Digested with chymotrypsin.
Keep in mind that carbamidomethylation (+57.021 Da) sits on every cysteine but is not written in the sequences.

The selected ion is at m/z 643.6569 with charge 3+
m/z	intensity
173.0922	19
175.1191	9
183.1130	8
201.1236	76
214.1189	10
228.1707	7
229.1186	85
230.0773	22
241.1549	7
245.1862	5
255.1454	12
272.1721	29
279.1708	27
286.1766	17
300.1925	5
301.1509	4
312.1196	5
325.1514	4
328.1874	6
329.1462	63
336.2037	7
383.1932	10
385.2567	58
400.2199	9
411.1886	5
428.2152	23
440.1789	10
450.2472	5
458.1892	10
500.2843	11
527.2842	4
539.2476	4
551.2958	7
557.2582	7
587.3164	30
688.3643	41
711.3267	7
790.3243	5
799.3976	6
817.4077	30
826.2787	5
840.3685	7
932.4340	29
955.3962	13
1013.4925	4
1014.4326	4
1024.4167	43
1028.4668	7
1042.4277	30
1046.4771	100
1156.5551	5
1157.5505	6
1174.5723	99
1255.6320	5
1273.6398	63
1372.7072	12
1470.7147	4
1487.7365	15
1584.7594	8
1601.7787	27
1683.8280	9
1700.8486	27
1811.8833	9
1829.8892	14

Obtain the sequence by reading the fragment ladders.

The uncharged mass of the precursor at m/z 643.6569 (3+) is 1927.949 Da.

The y series is read from the C-terminus and starts from water plus a proton (19.018):
y1 175.1191: +156.1013 = R
y2 272.1721: +97.0530 = P
y3 385.2567: +113.0846 = L/I
y4 500.2843: +115.0276 = D
y5 587.3164: +87.0321 = S
y6 688.3643: +101.0479 = T
y7 817.4077: +129.0434 = E
y8 932.4340: +115.0263 = D
y9 1046.4771: +114.0431 = N
y10 1174.5723: +128.0952 = K
y11 1273.6398: +99.0675 = V
y12 1372.7072: +99.0674 = V
y13 1487.7365: +115.0293 = D
y14 1601.7787: +114.0422 = N
y15 1700.8486: +99.0699 = V
y16 1829.8892: +129.0406 = E
Interval from the last y ion to the full peptide (MH+): 99.07 = V

b ions: N-terminus first, starting mass one proton (1.007):
b2 229.1186: +228.1113 = a gap (could be D + L/I, or E + V, or M + P, in either order)
b3 328.1874: +99.0688 = V
b5 557.2582: +229.0708 = a gap (could be D + N, in either order)

Calculated mass 1927.949 Da; matched peptide VEVNDVVKNDETSDIPR. Caveat: nothing in these steps tells L from I.

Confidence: high, 99%
Peaks accounted for: 175.12 y1, 201.12 a2, 214.12 VN internal, 228.17 VK internal, 229.12 b2, 230.08 ND internal, 255.15 y2-NH3, 272.17 y2, 300.19 a3, 328.19 b3, 329.15 VND internal, 385.26 y3, 428.22 VNDV internal, 458.19 EVND internal, 500.28 y4, 539.25 b5-H2O, 557.26 b5, 587.32 y5, 688.36 y6, 799.40 y7-H2O, 817.41 y7, 932.43 y8, 1028.47 y9-H2O, 1046.48 y9, 1156.56 y10-H2O, 1157.55 y10-NH3, 1174.57 y10, 1255.63 y11-H2O, 1273.64 y11, 1372.71 y12, 1470.71 y13-NH3, 1487.74 y13, 1584.76 y14-NH3, 1601.78 y14, 1683.83 y15-NH3, 1700.85 y15, 1811.88 y16-H2O, 1829.89 y16